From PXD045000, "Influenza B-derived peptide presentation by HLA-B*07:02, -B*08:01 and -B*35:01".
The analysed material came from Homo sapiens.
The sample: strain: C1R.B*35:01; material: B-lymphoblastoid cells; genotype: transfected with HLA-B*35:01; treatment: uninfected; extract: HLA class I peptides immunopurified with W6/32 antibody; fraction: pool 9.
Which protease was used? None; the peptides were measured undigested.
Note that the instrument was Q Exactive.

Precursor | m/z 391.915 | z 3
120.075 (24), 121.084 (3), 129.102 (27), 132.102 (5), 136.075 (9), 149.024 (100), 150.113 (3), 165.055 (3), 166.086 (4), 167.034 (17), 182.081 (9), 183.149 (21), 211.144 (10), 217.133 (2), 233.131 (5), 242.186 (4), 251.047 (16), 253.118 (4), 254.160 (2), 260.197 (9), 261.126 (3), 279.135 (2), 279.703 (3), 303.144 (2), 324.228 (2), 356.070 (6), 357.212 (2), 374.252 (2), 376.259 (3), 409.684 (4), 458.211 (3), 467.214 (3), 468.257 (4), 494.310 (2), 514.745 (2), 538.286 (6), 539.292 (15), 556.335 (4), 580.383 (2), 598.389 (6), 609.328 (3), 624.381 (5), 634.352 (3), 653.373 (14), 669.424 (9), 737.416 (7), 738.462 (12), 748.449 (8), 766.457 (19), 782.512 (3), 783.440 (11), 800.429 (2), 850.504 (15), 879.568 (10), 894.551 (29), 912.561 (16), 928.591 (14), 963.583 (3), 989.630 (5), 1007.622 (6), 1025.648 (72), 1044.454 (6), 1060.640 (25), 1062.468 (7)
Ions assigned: 1060.640 [y9], 183.149 [a2], 850.504 [y7], 211.144 [b2], 136.075 [Imm-Y], 182.081 [y1], 737.416 [y6], 253.118 [y2], 609.328 [y5], 963.583 [y8], 324.228 [b3]
Rank 1: LPILKEKVAY
Reliability: 99%
Elemental formula: C57H96N12O14
Calculated monoisotopic mass: 1172.7169 Da
Matched intensity: 16%
Source protein: Triple functional domain protein (TRIO, O75962)
Protein positions: 66-75